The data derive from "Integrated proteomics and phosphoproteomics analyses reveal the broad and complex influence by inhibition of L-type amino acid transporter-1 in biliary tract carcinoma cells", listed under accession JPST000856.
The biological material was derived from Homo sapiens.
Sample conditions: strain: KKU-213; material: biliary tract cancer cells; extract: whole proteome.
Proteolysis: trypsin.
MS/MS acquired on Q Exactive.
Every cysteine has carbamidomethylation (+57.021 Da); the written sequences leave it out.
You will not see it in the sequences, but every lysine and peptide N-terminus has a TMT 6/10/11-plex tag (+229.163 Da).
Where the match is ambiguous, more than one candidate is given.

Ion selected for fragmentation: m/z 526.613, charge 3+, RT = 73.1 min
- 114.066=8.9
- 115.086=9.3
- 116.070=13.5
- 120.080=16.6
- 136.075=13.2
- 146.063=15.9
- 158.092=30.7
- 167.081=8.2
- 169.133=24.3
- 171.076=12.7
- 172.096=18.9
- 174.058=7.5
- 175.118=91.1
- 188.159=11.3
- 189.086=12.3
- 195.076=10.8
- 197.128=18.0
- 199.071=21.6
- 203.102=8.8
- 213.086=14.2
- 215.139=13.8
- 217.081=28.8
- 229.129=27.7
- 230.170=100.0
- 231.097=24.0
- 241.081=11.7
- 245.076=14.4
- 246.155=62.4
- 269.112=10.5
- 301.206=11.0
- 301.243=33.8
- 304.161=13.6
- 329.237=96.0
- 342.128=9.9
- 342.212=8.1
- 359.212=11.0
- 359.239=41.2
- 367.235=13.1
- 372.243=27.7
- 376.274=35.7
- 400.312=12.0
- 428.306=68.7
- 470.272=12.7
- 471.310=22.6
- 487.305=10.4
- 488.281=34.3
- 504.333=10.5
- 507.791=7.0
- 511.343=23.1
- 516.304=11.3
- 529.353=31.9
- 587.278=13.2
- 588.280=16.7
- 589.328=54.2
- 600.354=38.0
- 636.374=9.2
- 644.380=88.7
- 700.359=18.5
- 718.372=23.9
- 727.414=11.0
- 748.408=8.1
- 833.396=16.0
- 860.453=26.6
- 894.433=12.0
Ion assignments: y(1) 175.118 | y(2) 246.155 | y(3) 359.239 | y(4) 488.281 | y(5) 589.328 | y(6) 718.372 | y(7) 833.396 | b(1) 329.237 | b(2) 428.306 | b(3) 529.353 | b(4) 644.380 | b(6) 860.453 | y(1)-NH3 158.092 | y(2)-NH3 229.129 | y(3)-NH3 342.212 | y(4)-H2O 470.272 | y(6)-H2O 700.359 | b(3)-H2O 511.343 | b(5)-H2O 727.414 | a(1) 301.243 | a(2) 400.312 | internal-TD-CO 189.086 | internal-TD-H2O 199.071 | internal-ET-CO 203.102 | internal-ET-H2O 213.086 | internal-TD 217.081 | internal-ET 231.097 | internal-DE 245.076 | cleaved tag 230.170
Top hit: VVTDTDETELAR
Confidence: 0.99
Other possibilities: none found
PTMs: only the fixed ones
Matched intensity: 67%
Cleavages seen: 11 of 11
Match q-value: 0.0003
From protein: Eukaryotic translation initiation factor 2 subunit 1 (EIF2S1, P05198)
Location: 277-288
Order not shown by the fragments: none